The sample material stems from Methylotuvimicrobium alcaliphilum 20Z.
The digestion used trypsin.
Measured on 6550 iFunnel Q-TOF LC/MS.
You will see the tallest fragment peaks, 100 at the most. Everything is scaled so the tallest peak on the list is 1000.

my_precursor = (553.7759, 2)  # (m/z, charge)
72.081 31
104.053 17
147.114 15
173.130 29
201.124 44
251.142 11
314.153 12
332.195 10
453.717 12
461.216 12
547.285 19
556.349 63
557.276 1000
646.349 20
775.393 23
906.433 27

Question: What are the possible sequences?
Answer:
1) VTMEVSQGQK: 99%

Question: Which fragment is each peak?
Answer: 72.08 -> immonium V, 104.05 -> immonium M, 147.11 -> y1, 173.13 -> a2, 201.12 -> b2, 314.15 -> b3-H2O, 332.20 -> y3, 453.72 -> y8++, 547.29 -> y5, 646.35 -> y6, 775.39 -> y7, 906.43 -> y8